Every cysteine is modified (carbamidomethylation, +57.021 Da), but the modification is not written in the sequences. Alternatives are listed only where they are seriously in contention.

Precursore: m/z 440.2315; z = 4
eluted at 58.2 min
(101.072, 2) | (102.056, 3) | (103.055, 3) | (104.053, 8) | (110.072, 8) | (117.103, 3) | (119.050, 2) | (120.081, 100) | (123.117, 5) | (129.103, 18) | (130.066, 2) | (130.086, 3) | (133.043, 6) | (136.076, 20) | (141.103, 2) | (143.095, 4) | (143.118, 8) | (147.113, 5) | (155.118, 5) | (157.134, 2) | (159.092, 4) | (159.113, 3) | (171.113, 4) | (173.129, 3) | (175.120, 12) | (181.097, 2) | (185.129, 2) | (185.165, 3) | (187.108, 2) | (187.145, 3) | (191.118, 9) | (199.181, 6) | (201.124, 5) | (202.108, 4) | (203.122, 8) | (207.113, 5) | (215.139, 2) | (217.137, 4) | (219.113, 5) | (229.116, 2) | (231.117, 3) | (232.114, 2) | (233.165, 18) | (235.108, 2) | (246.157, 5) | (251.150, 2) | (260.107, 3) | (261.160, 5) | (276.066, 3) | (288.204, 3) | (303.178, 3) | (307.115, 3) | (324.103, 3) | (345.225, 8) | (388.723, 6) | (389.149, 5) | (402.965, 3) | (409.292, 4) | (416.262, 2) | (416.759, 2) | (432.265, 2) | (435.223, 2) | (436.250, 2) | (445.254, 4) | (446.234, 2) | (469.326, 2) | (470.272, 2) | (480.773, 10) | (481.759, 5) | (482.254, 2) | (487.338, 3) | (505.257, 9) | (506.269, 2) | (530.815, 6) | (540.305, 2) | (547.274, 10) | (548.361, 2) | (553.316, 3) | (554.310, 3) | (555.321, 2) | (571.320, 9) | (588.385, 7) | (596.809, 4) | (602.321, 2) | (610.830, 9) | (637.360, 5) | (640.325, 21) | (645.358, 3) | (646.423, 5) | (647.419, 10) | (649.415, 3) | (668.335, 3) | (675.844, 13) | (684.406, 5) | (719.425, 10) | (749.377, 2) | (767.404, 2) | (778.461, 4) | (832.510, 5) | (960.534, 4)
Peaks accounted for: y1 +R = 175.12; y3 +TR = 432.27; y6++ +KDT = 388.72; y7++ +D = 446.23; y8++ +A = 481.76; y9++ +M = 547.27; y10++ +V = 596.81; y11++ +S = 640.33; y12++ +A = 675.84; y13++ +F = 749.38; b2 +FL = 261.16; a2 = 233.17; imm(M) = 104.05; imm(F) = 120.08
Peptide call: FLFASVMADKDTTRR
Confidence in the match: 99%
Calculated mass: 1756.8930 Da; Error: +2.2 ppm; Explained intensity: 36%; Protein: Sortilin (SORT1, Q99523); Residues: 312-326; Observed mass: 1756.897 Da; Stretches of unproven order: F1-L2, K10-T12, T13-R14

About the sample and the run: The sample comes from Homo sapiens. Sample conditions: extract: K-GG peptide immunoprecipitation. Peptides were produced with trypsin as the protease. Fragmentation: HCD.